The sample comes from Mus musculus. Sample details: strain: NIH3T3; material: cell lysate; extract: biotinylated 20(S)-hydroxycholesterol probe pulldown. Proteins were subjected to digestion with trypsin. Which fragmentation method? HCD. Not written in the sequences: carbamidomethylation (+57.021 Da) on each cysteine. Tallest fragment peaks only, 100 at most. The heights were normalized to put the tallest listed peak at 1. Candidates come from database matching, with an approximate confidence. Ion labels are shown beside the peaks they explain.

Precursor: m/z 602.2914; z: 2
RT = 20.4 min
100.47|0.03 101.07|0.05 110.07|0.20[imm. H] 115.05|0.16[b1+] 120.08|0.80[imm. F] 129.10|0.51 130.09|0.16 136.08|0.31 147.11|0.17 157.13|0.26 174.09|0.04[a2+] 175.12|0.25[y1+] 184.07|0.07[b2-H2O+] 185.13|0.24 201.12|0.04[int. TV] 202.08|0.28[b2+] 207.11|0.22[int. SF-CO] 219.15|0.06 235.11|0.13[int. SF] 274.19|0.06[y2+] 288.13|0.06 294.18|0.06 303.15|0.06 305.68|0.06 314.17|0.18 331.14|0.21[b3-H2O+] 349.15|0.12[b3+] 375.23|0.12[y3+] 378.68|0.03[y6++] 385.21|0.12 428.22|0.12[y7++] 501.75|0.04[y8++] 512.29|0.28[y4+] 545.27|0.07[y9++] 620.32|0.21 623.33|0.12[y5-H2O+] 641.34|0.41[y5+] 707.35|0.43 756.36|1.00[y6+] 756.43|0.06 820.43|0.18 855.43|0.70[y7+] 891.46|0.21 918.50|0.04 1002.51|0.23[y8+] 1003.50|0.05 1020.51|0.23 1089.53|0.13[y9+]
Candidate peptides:
1. [Carbamyl]-ASFVDEHTVR: 0.85
Precursor error: +0.2 ppm; Matched intensity: 61%; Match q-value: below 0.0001; Protein: Thioredoxin reductase 2, mitochondrial (Txnrd2, Q9JLT4); Position in protein: 159-168; Neutral mass: 1202.568 Da